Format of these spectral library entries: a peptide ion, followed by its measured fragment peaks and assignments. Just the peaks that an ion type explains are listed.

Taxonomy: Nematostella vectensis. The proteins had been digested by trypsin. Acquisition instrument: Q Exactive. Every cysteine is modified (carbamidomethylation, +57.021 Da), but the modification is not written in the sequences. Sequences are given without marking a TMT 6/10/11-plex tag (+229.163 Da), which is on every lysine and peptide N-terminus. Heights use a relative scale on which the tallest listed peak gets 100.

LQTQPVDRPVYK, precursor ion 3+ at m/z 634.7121
101.071 <12> [imm. Q]
112.087 <9> [imm. R-NH3]
169.133 <23> [int. PV-CO]
197.128 <11> [int. PV]
212.102 <5> [int. QT-H2O]
230.113 <9> [int. QT]
230.169 <100> [whole tag]
312.153 <6> [int. PVD]
315.258 <18> [a1]
343.253 <31> [b1]
376.274 <25> [y1]
471.311 <28> [b2]
539.337 <32> [y2]
554.348 <10> [b3-H2O]
572.358 <16> [b3]
638.405 <9> [y3]
672.422 <8> [a4]
700.416 <49> [b4]
735.457 <66> [y4]
874.531 <8> [y5-NH3]
891.558 <62> [y5]
896.536 <6> [b6]
989.557 <6> [y6-NH3]
1011.563 <21> [b7]
1139.669 <11> [a8]
1150.640 <5> [b8-NH3]
1167.663 <27> [b8]
1185.682 <9> [y8-NH3]
1202.707 <25> [y8]
1330.761 <4> [y9]
1431.807 <15> [y10]
1542.847 <8> [y11-NH3]
1559.868 <22> [y11]
Confidence: high